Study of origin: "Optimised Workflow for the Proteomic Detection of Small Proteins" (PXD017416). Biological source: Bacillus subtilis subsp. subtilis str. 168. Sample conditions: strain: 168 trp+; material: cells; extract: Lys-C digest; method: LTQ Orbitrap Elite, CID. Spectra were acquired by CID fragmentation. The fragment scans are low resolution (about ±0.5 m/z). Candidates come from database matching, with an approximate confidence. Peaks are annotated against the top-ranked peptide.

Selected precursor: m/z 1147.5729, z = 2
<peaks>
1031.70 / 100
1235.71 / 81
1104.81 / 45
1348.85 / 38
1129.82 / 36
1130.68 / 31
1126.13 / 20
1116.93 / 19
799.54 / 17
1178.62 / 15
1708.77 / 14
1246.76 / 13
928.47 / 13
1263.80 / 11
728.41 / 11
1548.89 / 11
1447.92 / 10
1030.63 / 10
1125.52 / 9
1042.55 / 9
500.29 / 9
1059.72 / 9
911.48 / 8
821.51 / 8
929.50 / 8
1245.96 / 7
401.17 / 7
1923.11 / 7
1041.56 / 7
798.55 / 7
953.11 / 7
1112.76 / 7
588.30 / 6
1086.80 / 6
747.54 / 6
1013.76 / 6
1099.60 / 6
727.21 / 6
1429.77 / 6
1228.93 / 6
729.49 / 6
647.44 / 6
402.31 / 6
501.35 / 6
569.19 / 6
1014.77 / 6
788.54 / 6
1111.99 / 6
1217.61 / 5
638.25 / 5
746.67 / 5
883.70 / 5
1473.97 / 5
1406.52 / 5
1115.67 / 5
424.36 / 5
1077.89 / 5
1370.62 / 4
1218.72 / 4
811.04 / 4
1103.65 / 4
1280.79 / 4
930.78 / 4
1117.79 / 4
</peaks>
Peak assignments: none
Suggested sequence: no reliable match
Measured neutral mass: 2293.131 Da